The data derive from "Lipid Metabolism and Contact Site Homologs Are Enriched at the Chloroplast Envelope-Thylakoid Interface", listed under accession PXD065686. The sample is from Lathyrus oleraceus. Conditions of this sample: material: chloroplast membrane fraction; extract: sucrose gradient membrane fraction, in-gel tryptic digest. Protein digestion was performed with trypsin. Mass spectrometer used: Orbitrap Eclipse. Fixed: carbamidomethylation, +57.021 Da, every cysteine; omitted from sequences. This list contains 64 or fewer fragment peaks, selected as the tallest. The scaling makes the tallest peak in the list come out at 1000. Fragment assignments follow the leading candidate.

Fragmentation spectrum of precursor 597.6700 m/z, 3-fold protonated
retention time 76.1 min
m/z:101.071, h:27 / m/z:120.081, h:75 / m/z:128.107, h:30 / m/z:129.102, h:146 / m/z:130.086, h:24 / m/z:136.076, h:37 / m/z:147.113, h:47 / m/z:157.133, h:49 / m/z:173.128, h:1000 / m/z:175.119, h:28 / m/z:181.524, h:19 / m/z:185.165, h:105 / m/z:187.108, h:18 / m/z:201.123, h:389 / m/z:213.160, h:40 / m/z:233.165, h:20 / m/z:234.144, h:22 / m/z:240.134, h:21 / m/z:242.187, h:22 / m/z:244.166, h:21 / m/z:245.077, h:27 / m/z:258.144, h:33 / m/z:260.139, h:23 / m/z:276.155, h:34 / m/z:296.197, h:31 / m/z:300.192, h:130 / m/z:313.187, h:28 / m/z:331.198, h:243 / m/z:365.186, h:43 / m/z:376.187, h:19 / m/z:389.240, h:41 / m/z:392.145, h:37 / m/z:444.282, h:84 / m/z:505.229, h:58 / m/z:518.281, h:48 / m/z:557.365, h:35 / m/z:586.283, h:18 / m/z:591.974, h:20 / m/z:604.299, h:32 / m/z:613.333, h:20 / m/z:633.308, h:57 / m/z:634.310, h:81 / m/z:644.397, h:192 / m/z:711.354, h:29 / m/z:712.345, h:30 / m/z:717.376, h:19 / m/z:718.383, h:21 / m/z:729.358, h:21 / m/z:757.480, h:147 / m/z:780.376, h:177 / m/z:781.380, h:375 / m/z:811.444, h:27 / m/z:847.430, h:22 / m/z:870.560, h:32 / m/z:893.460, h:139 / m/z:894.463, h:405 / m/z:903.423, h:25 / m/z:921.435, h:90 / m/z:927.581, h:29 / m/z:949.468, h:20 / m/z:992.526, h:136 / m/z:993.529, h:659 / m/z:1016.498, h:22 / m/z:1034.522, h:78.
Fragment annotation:
147.11: y1
234.14: y2
331.20: y3
444.28: y4
557.37: y5
644.40: y6
757.48: y7
870.56: y8
927.58: y9
242.19: b2
921.44: b9
1034.52: b10
129.10: y1-H2O
130.09: y1-NH3
313.19: y3-H2O
296.20: b3-NH3
903.42: b9-H2O
Leading candidate: IKATSDM[+15.9949]TGLLSILPSK
Match confidence: confident
Theoretical neutral mass: 1789.9859 Da
Share of listed intensity explained: 21%
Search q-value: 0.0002
Observed mass: 1789.988 Da
Order taken from the database: I1-K2, A3-T8